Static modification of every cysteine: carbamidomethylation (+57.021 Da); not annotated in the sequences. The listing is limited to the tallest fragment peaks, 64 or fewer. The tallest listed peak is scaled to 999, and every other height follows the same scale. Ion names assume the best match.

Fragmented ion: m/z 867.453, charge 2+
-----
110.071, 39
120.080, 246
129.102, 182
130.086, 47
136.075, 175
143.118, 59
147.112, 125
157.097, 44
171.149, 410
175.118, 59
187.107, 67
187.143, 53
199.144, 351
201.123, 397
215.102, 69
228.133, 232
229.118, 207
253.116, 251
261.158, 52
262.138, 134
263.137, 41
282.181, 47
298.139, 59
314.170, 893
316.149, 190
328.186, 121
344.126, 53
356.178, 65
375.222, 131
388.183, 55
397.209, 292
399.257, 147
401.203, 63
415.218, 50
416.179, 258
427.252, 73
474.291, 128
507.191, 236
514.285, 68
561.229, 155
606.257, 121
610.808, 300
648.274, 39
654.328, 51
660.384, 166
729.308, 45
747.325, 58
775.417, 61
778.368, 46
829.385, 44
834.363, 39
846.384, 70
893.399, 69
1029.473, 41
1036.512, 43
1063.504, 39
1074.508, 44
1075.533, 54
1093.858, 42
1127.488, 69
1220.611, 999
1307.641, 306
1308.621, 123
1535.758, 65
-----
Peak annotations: 147.112 [y1] | 262.138 [y2] | 375.222 [y3] | 474.291 [y4] | 660.384 [y6] | 775.417 [y7] | 1220.611 [y11] | 610.808 [y11^2] | 1307.641 [y12] | 654.328 [y12^2] | 1535.758 [y14] | 199.144 [b2] | 314.170 [b3] | 427.252 [b4] | 514.285 [b5] | 1074.508 [b10] | 129.102 [y1-H2O] | 130.086 [y1-NH3] | 171.149 [a2] | 399.257 [a4] | 187.107 [internal SV] | 201.123 [internal LS] | 215.102 [internal VD] | 229.118 [internal DL] | 298.139 [internal DLS-H2O] | 316.149 [internal DLS] | 328.186 [internal VDL] | 401.203 [internal DSVV] | 415.218 [internal VDLS] | 561.229 [internal PSNFD] | 120.080 [imm. F]
What it could be: {"VVDLSPSNFDSVVLDK": "99%"}
Elemental formula: C77H124N18O27
Calculated mass: 1732.8883 Da
Backbone bonds with an ion: 10 of 15
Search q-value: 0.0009
Protein: Protein disulfide-isomerase 1 (pdi1, Q86IA3)
Location: 144-159
Species: Dictyostelium discoideum
Observed mass: 1732.891 Da
Order not shown by the fragments: P6-F9, S11-V12

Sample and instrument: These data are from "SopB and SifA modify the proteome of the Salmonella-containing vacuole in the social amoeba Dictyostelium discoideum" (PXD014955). Species in the dataset: Dictyostelium discoideum and Salmonella enterica subsp. enterica serovar Typhimurium str. 14028S. Sample details: fraction: gel slice 7. The enzyme used for digestion was trypsin. Note that the data were acquired on Q Exactive with HCD fragmentation.